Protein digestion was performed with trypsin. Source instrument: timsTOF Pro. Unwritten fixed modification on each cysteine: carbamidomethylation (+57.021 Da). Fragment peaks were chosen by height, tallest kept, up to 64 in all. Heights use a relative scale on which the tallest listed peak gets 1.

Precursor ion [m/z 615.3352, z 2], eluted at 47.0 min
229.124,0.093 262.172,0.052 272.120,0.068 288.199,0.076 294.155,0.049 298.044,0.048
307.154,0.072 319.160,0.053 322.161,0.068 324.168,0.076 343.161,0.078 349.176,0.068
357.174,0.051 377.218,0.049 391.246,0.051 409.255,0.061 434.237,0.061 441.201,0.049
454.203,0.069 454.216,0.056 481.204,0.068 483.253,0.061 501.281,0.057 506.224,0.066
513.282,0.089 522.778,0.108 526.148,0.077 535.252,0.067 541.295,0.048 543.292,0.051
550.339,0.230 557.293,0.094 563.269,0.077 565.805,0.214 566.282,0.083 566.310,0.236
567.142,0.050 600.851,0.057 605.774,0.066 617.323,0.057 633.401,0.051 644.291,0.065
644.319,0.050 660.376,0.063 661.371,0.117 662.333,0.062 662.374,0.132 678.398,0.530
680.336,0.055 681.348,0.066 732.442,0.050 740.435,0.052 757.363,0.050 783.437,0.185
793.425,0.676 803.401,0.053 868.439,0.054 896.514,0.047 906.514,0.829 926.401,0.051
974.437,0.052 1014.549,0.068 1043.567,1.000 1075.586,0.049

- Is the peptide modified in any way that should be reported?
  None.

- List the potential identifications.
  VSHLDQVYIR
Est. probability: 99%
Not ruled out: none close

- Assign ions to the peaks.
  {"y8": 1043.567, "y7": 906.514, "y6": 793.425, "y5": 678.398, "y9++ M+1": 566.310, "y4": 550.339, "y9++": 565.805, "y5-NH3": 661.371, "y9-NH3++": 557.293, "y8-H2O++": 513.282, "int DQV": 343.161, "b3": 324.168, "int DQVY": 506.224, "b6-H2O": 662.333, "y3-NH3": 434.237, "b6": 680.336}

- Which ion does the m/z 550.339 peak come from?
  The annotation at m/z 550.339 is y4, which stands for the last 4 residues (VYIR), charge 1+.

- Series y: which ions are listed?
  y4, y5, y6, y7, y8 and y9.